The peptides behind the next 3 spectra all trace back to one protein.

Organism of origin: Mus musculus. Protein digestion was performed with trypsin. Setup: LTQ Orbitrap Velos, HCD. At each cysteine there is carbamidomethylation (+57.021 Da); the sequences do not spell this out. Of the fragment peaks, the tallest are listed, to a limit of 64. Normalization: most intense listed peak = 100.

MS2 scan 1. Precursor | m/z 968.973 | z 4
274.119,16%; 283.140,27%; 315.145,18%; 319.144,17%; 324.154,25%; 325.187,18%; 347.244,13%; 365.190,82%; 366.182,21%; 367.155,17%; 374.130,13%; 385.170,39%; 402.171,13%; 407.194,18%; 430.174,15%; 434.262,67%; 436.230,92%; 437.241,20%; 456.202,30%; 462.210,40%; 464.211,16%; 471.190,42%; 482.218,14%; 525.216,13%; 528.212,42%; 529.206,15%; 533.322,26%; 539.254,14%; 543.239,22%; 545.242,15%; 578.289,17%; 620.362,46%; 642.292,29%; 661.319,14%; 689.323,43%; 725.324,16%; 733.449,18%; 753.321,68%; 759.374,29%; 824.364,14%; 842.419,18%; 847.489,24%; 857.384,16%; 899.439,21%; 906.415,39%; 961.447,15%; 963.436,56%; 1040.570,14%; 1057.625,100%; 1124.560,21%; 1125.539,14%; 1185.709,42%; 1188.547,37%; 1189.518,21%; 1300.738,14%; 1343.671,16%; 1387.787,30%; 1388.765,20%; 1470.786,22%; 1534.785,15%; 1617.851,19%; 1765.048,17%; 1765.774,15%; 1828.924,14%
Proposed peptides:
- VQHAPPEM[Oxidation]GPQPSAEASWQFFM[Oxidation]SDKPLNLSVSLSK (very strong, 99%)
Marked peaks: y(10) = 1057.63; b(4) = 436.23; b(3) = 365.19; y(4) = 434.26; b(9) = 963.44; y(6) = 620.36; internal-PPEM[Oxidation] = 471.19; internal-PPEM[Oxidation]G = 528.21; y(11) = 1185.71; internal-WQF = 462.21; internal-PSAE = 385.17; b(8) = 906.42; b(11) = 1188.55; y(13) = 1387.79; b(7) = 759.37; internal-GPQ = 283.14; y(5) = 533.32; internal-PPE = 324.15; y(8) = 847.49; internal-PSAEAS = 543.24; b(9)-CH4SO = 899.44; b(8)-CH4SO = 842.42; internal-WQ = 315.15; internal-PLN = 325.19; y(7) = 733.45; internal-SW = 274.12; b(17)-NH3^2+ = 857.38; y(14) = 1534.79; internal-M[Oxidation]GPQ = 430.17; y(12) = 1300.74; y(16) = 1828.92; b(9)^2+ = 482.22

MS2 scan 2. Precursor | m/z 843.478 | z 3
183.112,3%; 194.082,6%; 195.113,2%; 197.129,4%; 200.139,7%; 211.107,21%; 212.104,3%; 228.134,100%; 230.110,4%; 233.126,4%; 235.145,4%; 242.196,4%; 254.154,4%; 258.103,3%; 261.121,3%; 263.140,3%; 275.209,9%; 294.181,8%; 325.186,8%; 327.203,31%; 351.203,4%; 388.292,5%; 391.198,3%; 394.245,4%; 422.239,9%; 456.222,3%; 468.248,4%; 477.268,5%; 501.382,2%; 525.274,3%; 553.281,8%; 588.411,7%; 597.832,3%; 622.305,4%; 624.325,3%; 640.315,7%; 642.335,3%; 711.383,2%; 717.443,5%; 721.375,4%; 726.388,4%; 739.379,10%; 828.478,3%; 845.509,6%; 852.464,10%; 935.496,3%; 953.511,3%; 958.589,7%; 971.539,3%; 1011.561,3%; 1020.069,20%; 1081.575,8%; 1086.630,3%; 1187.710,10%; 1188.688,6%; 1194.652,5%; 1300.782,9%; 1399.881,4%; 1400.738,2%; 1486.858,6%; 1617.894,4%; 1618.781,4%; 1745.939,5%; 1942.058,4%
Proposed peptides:
- VQVYPPVGAMSVLTQLQESLLKK (very strong, 99%)
Marked peaks: b(2) = 228.13; b(3) = 327.20; b(2)-NH3 = 211.11; y(19)^2+ = 1020.07; y(10) = 1187.71; y(2) = 275.21; y(11) = 1300.78; internal-PPVGA = 422.24; internal-PPV = 294.18; internal-PPVGAM = 553.28; internal-PVGA = 325.19; y(8) = 958.59; y(5) = 588.41; a(2) = 200.14; y(13) = 1486.86; y(7) = 845.51; y(3) = 388.29; y(6) = 717.44; internal-VY-CO = 235.15; internal-PPVG = 351.20; internal-YP-CO = 233.13; y(14) = 1617.89; internal-PV = 197.13; y(18)^2+ = 971.54; y(7)-NH3 = 828.48; y(19)-NH3^2+ = 1011.56; y(9) = 1086.63; internal-VY = 263.14; internal-QVY = 391.20; internal-YP = 261.12; y(4) = 501.38; internal-PP = 195.11

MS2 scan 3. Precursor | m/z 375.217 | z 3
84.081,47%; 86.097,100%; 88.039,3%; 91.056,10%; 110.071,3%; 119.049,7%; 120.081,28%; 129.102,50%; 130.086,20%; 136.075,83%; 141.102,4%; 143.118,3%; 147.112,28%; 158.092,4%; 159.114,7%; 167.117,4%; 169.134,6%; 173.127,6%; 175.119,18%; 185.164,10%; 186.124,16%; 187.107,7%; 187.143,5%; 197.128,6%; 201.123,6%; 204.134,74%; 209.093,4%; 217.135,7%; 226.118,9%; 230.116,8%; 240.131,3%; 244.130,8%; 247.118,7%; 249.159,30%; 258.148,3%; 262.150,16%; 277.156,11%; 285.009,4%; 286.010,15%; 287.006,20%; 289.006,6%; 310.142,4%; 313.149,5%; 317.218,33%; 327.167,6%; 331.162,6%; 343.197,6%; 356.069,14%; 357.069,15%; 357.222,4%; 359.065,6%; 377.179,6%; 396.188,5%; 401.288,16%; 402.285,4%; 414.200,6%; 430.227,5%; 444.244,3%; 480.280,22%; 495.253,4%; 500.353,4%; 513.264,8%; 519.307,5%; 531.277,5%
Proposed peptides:
- DKSVTIYLGK (very strong, 99%)
Marked peaks: immonium L/I = 86.10; immonium Y = 136.08; y(2) = 204.13; y(1)-H2O = 129.10; immonium K-NH3 = 84.08; y(3) = 317.22; internal-IY-CO = 249.16; y(1) = 147.11; y(4) = 480.28; y(1)-NH3 = 130.09; y(2)-H2O = 186.12; internal-IY = 277.16; b(2)-H2O = 226.12; b(5)-H2O = 513.26; b(2) = 244.13; y(3)^2+ = 159.11; y(2)-NH3 = 187.11; internal-VT-CO = 173.13; internal-VT = 201.12; b(3) = 331.16; b(4) = 430.23; b(5) = 531.28; b(3)-H2O = 313.15; a(1) = 88.04

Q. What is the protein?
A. S-arrestin (Sag, P20443).

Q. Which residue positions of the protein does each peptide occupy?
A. DKSVTIYLGK (20-29), VQVYPPVGAMSVLTQLQESLLKK (89-111), VQHAPPEMGPQPSAEASWQFFMSDKPLNLSVSLSK (178-212).

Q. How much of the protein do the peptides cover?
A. 68 of 403 amino acid residues (17%).